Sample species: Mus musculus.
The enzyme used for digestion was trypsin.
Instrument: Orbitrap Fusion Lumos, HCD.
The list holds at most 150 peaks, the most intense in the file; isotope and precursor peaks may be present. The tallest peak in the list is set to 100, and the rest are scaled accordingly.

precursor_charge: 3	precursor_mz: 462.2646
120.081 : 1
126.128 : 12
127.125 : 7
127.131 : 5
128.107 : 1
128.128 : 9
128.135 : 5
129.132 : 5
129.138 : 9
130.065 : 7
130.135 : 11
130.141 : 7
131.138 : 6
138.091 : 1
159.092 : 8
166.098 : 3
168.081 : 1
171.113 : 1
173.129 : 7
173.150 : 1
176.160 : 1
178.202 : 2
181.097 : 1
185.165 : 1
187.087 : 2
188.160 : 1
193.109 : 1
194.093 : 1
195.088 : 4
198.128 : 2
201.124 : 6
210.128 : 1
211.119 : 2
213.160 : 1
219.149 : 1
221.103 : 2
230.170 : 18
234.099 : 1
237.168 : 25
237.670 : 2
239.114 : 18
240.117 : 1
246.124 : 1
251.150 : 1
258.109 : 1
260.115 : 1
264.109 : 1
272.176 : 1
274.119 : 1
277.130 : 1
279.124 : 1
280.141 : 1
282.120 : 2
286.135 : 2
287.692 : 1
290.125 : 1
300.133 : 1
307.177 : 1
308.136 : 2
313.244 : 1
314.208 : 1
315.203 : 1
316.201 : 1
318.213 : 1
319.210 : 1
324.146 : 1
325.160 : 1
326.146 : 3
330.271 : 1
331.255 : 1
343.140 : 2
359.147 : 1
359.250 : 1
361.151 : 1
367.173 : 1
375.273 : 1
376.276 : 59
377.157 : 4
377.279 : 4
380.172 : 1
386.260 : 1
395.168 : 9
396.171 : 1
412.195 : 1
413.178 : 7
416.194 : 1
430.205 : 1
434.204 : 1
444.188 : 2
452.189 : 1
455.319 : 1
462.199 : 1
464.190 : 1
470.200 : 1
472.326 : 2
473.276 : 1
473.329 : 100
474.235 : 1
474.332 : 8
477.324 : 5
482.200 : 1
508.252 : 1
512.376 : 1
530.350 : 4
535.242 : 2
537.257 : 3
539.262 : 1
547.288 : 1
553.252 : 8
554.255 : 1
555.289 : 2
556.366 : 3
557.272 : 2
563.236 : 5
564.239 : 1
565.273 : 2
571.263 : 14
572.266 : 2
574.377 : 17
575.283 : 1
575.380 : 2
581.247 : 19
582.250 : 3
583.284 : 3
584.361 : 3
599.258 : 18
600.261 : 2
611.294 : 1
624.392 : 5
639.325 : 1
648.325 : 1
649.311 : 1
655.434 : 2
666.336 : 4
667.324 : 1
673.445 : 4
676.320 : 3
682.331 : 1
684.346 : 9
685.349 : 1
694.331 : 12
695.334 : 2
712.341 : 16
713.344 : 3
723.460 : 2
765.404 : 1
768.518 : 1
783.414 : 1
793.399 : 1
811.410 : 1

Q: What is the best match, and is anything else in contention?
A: HTSSWLVTPK(tmt), 0.99

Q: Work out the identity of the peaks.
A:
- y1, 376.28
- y2, 473.33
- y2^2+, 237.17
- y3, 574.38
- y3^2+, 287.69
- y4, 673.45
- b2, 239.11
- b3, 326.15
- b4, 413.18
- b5, 599.26
- b5^2+, 300.13
- b6, 712.34
- b7, 811.41
- y1-NH3, 359.25
- y2-H2O, 455.32
- y3-H2O, 556.37
- y4-H2O, 655.43
- y5-H2O, 768.52
- b2-H2O, 221.10
- b3-H2O, 308.14
- b4-H2O, 395.17
- b5-H2O, 581.25
- b6-H2O, 694.33
- b7-H2O, 793.40
- a2, 211.12
- a5, 571.26
- a6, 684.35
- a7, 783.41
- int VT-CO, 173.13
- int LV-CO, 185.17
- int VT, 201.12
- int LV, 213.16
- int SW-CO, 246.12
- int SW, 274.12
- int LVT, 314.21
- int SSW-H2O, 343.14
- int SSW, 361.15
- int TSSW, 462.20
- int SSWL, 474.24
- Imm-W, 159.09
- whole tag, 230.17
- tag reporter, 126.13
- tag reporter, 127.13
- tag reporter, 127.13
- tag reporter, 128.13
- tag reporter, 128.14
- tag reporter, 129.13
- tag reporter, 129.14
- tag reporter, 130.14
- tag reporter, 130.14
- tag reporter, 131.14
- y2^2+ M+1, 237.67
- b2 M+1, 240.12
- y1 M+1, 377.28
- b4-H2O M+1, 396.17
- y2 M+1, 474.33
- a5 M+1, 572.27
- y3 M+1, 575.38
- b5-H2O M+1, 582.25
- b5 M+1, 600.26
- a6 M+1, 685.35
- b6-H2O M+1, 695.33
- b6 M+1, 713.34

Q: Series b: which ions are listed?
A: b2, b3, b4, b5, b6 and b7.

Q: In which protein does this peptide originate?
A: Murinoglobulin-1 (Mug1, P28665), residues 856 to 865 (shared; other genes: 2).